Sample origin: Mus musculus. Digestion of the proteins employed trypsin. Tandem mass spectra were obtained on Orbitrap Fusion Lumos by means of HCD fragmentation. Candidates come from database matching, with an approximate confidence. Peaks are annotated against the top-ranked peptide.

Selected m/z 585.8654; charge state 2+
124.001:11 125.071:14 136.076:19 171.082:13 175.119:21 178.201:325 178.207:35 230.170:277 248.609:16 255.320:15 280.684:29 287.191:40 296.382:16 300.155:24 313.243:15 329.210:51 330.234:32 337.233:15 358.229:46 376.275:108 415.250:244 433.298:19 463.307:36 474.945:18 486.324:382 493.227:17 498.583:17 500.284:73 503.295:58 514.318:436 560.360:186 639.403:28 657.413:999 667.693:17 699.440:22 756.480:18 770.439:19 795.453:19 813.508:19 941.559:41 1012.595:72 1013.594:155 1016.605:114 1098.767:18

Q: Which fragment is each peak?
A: [(376.275, "y1"), (463.307, "y2"), (560.360, "y3"), (657.413, "y4"), (329.210, "y4++"), (756.480, "y5"), (813.508, "y6"), (287.191, "b1"), (358.229, "b2"), (415.250, "b3"), (514.318, "b4"), (795.453, "b7"), (639.403, "y4-H2O"), (330.234, "a2"), (486.324, "a4"), (230.170, "tag ion")]

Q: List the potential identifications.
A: (+229.16)-GAGVPPSK(+229.16) (almost certain)